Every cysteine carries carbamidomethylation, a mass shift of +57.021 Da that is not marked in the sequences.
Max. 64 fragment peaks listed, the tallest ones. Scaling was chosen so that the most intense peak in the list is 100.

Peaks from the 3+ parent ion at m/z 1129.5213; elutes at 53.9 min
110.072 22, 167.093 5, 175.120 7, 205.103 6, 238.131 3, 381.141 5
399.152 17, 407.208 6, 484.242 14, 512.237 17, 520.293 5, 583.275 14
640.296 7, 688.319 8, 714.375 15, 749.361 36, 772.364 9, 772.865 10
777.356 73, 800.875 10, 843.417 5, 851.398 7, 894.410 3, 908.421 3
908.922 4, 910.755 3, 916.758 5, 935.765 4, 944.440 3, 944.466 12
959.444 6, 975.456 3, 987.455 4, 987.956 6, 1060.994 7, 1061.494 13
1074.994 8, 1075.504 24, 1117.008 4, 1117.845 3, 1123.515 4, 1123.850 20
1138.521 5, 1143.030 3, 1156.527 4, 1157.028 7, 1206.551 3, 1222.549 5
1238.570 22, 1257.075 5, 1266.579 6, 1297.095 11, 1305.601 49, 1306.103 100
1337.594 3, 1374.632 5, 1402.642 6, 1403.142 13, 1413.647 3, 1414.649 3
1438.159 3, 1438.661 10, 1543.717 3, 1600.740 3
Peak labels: y1 +R = 175.120, y3 +TM = 407.208, y4 +L = 520.293, y6 +GH = 714.375, y7 +E = 843.417, y8 +T = 944.466, y9 +M = 1075.504, y10 +Y = 1238.570, y11²⁺ +H = 688.319, y13 +PA = 1543.717, y13²⁺ = 772.364, y14 +G = 1600.740, y14²⁺ = 800.875, y15²⁺ +T = 851.398, y16²⁺ +N = 908.421, y18²⁺ +SA = 987.455, y19²⁺ +F = 1060.994, y21²⁺ +YQ = 1206.551, y22²⁺ +T = 1257.075, y23²⁺ +P = 1305.601, y25²⁺ +GH = 1402.642, y26²⁺ +A = 1438.159, b4 = 399.152, b5 +I = 512.237, b6 +A = 583.275, b7 +G = 640.296, b8 +H = 777.356, b10 +PT = 975.456, b11 +Y = 1138.521, b12 +Q = 1266.579, b13 +F = 1413.647, b21²⁺ = 1074.994, b22²⁺ +Y = 1156.527, y23-NH3²⁺ = 1297.095, b4-H2O = 381.141, a5 = 484.242, a8 = 749.361, parent-H2O³⁺ = 1123.515, parent-NH3³⁺ = 1123.850, imm H = 110.072, y13²⁺ isotope = 772.865, y16²⁺ isotope = 908.922, y18²⁺ isotope = 987.956, y19²⁺ isotope = 1061.494, b22²⁺ isotope = 1157.028, y23²⁺ isotope = 1306.103, y25²⁺ isotope = 1403.142, b13 isotope = 1414.649, y26²⁺ isotope = 1438.661
Rank 1: (pyro)-QETGIAGHPTYQFSANTGPAHYMTEGHLTMR (prob. 99%)
Chemical formula: C147H216N42O47S2; Calculated mass: 3385.5244 Da; Mass error: +5.2 ppm; Cleavages seen: 23 of 30; Protein: Dual specificity tyrosine-phosphorylation-regulated kinase 1A (DYRK1A, Q13627); Protein positions: 710-740; Species: Homo sapiens; Precursor neutral mass: 3385.542 Da; Order not shown by the fragments: Q1-G4, S14-A15, P19-A20, G26-H27, T29-M30

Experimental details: Sampled organism(s): Homo sapiens. Sample conditions: strain: U2OS; material: cells; method: Q Exactive HF; fraction: F2. The sample was digested using trypsin. Ions fragmented via HCD.